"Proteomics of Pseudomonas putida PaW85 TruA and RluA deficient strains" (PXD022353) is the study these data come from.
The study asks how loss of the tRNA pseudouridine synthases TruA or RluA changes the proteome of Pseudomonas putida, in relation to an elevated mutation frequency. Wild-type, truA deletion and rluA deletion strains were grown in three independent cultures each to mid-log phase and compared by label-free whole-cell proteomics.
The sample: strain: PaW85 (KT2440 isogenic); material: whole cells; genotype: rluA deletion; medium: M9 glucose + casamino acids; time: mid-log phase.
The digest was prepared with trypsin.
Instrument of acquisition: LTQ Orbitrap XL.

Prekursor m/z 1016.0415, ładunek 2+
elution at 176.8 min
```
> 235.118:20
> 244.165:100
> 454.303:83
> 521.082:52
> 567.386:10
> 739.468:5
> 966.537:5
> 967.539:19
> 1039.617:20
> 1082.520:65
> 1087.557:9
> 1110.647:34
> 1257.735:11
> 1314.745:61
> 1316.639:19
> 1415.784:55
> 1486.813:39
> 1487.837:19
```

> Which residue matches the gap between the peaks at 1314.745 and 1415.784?
Gap 101.039: threonine (T), residue mass 101.048.

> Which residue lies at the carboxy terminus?
Lysine, i.e. K.

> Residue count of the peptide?
Peptide length = 20 residues.

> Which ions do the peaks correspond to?
244.165 y2 +PK | 454.303 y4 +PI | 567.386 y5 +L | 739.468 y7 +TA | 1039.617 y10 +NSV | 1110.647 y11 +A | 1257.735 y12 +F | 1314.745 y13 +G | 1415.784 y14 +T | 1486.813 y15 +A

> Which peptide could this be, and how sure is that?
{"VSTEQATGFANSVTALPIPK": "99%"}

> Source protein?
DUF3732 domain-containing protein (PP_4535, Q88ED0), residues 319 to 338.

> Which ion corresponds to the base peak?
The peak at m/z 244.165 is y2: the last 2 residues (PK), charge 1+.

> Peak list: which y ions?
y2, y4, y5, y7, y10, y11, y12, y13, y14 and y15.

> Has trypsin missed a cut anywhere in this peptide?
It has none.